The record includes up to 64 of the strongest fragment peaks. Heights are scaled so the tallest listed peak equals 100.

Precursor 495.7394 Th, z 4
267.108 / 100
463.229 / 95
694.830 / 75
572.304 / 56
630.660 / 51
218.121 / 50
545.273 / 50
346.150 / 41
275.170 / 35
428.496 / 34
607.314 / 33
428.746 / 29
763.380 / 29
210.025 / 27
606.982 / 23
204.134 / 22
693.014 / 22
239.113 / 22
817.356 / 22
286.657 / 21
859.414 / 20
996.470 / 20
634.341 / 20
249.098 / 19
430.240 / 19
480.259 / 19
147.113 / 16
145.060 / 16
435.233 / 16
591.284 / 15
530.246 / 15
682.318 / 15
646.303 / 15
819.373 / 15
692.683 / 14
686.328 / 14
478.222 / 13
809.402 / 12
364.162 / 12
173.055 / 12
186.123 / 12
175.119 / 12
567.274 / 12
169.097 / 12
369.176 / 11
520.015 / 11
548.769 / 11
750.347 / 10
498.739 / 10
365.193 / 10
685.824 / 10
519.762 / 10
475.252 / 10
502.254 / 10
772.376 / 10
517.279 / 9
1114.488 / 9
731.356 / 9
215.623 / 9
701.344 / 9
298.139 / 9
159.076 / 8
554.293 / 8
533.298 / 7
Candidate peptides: {"HEPVQPSAHHSAEPAEAGK via the M+1 peak": "very likely"}
Mods: none; Calculated mass: 1977.9293 Da; Order not fixed by the main ion series: H1-E2, S7-A8, A15-E16
Marked peaks: 267.108: b2; 463.229: b4; 694.830: y14++; 572.304: y6; 346.150: b3-H2O; 275.170: y3; 204.134: y2; 239.113: a2; 286.657: y6++; 859.414: y9; 996.470: y10; 249.098: b2-H2O; 147.113: y1; 435.233: a4; 591.284: b5; 530.246: int(PSAHH); 646.303: y13++; 686.328: y14-H2O++ isotope; 364.162: b3; 186.123: y2-H2O; 567.274: y11++; 169.097: int(PA); 369.176: int(AEPA); 750.347: y15-NH3++; 498.739: y10++; 685.824: y14-H2O++; 475.252: y5; 772.376: y8; 701.344: y7; 298.139: int(AEP); 159.076: int(SA); 554.293: y6-H2O

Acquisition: Organism(s): Homo sapiens. Frozen tissue, N-glycan release, ethanol protein precipitation; urea denaturation, DTT/IAA, Lys-C/trypsin digestion, C18 desalting; nanoAcquity UHPLC with Q Exactive Plus, data-dependent acquisition (top 15), label-free, technical triplicates. Sample conditions: material: lung tissue; clinical group: lung adenocarcinoma tumor; method: nanoLC-MS/MS, Q Exactive Plus, data-dependent, label-free. enzyme=trypsin. Fragmentation = HCD.